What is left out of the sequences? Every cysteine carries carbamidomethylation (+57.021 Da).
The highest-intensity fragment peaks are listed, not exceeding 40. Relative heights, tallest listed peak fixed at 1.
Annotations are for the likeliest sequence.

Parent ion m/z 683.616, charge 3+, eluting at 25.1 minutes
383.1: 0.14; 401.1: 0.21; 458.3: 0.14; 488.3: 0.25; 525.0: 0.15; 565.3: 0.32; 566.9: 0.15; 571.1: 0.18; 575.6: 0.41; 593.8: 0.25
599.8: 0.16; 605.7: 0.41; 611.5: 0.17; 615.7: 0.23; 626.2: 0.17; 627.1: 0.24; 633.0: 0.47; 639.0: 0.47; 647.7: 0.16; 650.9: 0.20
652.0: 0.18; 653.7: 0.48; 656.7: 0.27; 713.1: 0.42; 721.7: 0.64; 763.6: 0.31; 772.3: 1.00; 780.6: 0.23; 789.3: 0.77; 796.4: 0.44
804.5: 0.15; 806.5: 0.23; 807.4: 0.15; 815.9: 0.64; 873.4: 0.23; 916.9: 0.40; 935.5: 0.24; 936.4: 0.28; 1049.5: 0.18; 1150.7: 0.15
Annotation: b4-H2O at 401.1, b5-H2O at 488.3, y10-H3PO4++ at 565.3, y12++ at 721.7, y13++ at 772.3, b15-H3PO4++ at 789.3, y7 at 804.5, y14++ at 815.9, y15++ at 873.4, y16++ at 916.9
Likeliest peptide: ESSDSTNTT[+79.9663]IEDEDAKAR 0.60; or ESSDSTNT[+79.9663]TIEDEDAKAR 0.15
Too few site-determining ions to place the modification firmly.
Observed mass: 2047.826 Da

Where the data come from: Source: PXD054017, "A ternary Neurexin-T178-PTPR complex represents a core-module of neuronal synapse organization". Species listed for the study: Mus musculus and Rattus norvegicus. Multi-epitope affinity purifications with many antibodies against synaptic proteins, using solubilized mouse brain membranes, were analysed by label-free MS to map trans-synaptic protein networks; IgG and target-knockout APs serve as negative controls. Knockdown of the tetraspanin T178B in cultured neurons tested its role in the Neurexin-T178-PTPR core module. Recorded for this sample: material: brain membrane fraction; treatment: control IgG affinity purification; method: Orbitrap Elite, CID top10. enzyme=trypsin. Precursors were fragmented using CID. The fragment scans are low resolution (about ±0.5 m/z).